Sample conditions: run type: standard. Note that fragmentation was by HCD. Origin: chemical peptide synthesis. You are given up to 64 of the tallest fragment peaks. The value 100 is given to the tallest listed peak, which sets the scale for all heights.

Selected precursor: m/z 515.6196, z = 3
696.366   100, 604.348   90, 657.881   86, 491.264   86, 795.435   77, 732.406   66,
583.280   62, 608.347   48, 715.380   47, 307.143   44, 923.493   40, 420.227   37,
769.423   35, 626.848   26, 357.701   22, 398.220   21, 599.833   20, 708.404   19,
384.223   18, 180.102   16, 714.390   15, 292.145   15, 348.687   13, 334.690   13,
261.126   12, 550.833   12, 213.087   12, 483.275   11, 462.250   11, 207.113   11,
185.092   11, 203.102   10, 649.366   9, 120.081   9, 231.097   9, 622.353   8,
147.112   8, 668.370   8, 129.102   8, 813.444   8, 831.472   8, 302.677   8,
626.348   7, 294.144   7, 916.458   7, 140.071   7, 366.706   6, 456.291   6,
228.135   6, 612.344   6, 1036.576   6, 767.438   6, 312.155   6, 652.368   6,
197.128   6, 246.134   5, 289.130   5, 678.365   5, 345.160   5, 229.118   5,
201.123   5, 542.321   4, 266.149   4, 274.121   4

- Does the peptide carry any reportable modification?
  Yes, list carbamidomethylation on C12.

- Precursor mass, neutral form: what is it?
  1543.837 Da, which is the difference m/z − 1.00728 multiplied by 3.

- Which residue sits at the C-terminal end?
  Lysine, i.e. K.

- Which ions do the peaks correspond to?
  147.112: y1, 307.143: y2, 420.227: y3, 491.264: y4, 246.134: y4++, 604.348: y5, 302.677: y5++, 732.406: y6, 366.706: y6++, 831.472: y7, 550.833: y9++, 608.347: y10++, 657.881: y11++, 708.404: y12++, 231.097: b2, 813.444: b7, 129.102: y1-H2O, 289.130: y2-H2O, 715.380: y6-NH3, 542.321: y9-NH3++, 599.833: y10-NH3++, 649.366: y11-NH3++, 213.087: b2-H2O, 312.155: b3-H2O, 583.280: b5-H2O, 292.145: b5-H2O++, 696.366: b6-H2O, 348.687: b6-H2O++, 795.435: b7-H2O, 398.220: b7-H2O++, 923.493: b8-H2O, 462.250: b8-H2O++, 1036.576: b9-H2O, 203.102: a2, 201.123: internal TV, 228.135: internal VQ, 274.121: internal IC(cam), 345.160: internal AIC(cam)

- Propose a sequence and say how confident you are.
  ETVDRLVQLAIC(cam)K 0.99

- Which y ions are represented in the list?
  y1, y2, y3, y4, y5, y6, y7, y9, y10, y11 and y12.

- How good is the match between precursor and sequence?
  By calculation the m/z is 515.6203, which means an error of -1.4 ppm.

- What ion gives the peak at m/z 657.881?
  Ion y11++ is the peak at m/z 657.881: the last 11 residues (VDRLVQLAICK), charge 2+.

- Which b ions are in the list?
  b2 and b7.